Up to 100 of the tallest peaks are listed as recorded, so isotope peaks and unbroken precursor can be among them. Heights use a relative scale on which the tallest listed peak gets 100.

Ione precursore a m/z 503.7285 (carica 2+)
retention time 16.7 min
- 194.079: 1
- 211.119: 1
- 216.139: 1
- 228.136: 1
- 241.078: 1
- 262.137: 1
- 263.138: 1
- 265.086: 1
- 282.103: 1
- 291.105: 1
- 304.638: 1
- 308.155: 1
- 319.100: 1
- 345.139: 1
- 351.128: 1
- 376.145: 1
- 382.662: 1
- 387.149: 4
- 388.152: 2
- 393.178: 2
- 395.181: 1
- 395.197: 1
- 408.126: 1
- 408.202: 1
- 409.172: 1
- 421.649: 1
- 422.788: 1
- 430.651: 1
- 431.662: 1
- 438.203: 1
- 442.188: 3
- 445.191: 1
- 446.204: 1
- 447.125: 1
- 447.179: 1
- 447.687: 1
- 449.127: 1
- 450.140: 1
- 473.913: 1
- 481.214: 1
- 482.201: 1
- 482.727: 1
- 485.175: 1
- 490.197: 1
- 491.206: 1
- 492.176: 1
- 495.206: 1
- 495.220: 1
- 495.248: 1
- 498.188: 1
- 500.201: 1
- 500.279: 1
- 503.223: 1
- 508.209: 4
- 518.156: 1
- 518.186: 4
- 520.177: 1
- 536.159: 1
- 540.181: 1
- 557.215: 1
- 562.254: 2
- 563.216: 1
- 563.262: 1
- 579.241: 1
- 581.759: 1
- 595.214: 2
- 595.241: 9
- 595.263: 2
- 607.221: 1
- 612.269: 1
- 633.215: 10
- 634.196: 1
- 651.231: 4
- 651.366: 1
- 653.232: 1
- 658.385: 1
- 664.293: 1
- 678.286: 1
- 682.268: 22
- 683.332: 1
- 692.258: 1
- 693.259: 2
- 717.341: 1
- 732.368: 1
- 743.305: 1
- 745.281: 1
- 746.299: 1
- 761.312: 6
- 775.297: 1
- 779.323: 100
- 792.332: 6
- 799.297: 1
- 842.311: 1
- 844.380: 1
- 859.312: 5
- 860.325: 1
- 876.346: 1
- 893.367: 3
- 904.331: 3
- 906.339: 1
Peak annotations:
262.137,y2+
393.178,y3+
508.209,y4+
595.241,y5+
682.268,y6+
779.323,y7+
893.367,y8+
447.179,y8++
228.136,b2+
490.197,y4-H2O+
761.312,y7-H2O+
876.346,y8-NH3+
308.155,b3-NH3+
395.197,b4-NH3+
495.220,p-NH3++
387.149,int PSSD
518.186,int PSSDM
633.215,int PSSDMD
263.138,y2+ isotope
388.152,int PSSD isotope
Peptide call: LNPSSDMDK 99%
Elemental formula: C40H67N11O17S; Precursor mass error: -1.3 ppm; Matched intensity: 69%; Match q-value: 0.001; Protein match: Trigger factor (tig, B8GX17); Species: Caulobacter vibrioides; Order not fixed by the main ion series: D8-K9

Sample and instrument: Organism(s): Caulobacter vibrioides NA1000. Recorded for this sample: strain: NA1000; medium: PYE. The protease used was trypsin. The mass spectrometer used for acquisition was timsTOF Pro.